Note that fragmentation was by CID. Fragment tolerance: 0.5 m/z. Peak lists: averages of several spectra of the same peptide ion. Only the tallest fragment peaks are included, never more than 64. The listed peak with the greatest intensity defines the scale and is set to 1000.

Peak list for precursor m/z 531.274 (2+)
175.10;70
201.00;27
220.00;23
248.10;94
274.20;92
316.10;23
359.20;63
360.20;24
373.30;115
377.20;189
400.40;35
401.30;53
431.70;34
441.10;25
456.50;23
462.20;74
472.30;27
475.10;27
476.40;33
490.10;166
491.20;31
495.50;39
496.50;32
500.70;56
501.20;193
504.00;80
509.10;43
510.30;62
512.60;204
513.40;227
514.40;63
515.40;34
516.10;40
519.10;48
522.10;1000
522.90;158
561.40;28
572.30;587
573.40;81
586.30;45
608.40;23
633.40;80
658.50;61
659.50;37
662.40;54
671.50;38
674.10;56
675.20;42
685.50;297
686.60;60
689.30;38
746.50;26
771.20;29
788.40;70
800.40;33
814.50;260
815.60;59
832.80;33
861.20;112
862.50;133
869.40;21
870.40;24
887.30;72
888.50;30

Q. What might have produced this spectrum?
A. C(cam)SEIAQVVR
How sure: 99%

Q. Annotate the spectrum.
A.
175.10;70 y1+
201.00;27 ?
220.00;23 a2+
248.10;94 b2+
274.20;92 y2+
316.10;23 ?
359.20;63 b3-H2O+
360.20;24 ?
373.30;115 y3+
377.20;189 b3+
400.40;35 ?
401.30;53 ?
431.70;34 ?
441.10;25 ?
456.50;23 ?
462.20;74 a4+
472.30;27 b4-H2O+
475.10;27 ?
476.40;33 ?
490.10;166 b4+
491.20;31 b4+ 13C
495.50;39 ?
496.50;32 ?
500.70;56 ?
501.20;193 y4+
504.00;80 ?
509.10;43 ?
510.30;62 ?
512.60;204 ?
513.40;227 ?
514.40;63 ?
515.40;34 ?
516.10;40 ?
519.10;48 ?
522.10;1000 prec-H2O++
522.90;158 ?
561.40;28 ?
572.30;587 y5+
573.40;81 y5+ 13C
586.30;45 ?
608.40;23 ?
633.40;80 ?
658.50;61 ?
659.50;37 ?
662.40;54 ?
671.50;38 ?
674.10;56 ?
675.20;42 ?
685.50;297 y6+
686.60;60 y6+ 13C
689.30;38 b6+
746.50;26 ?
771.20;29 ?
788.40;70 b7+
800.40;33 ?
814.50;260 y7+
815.60;59 y7+ 13C
832.80;33 ?
861.20;112 ?
862.50;133 ?
869.40;21 b8-H2O+
870.40;24 b8-NH3+
887.30;72 ?
888.50;30 ?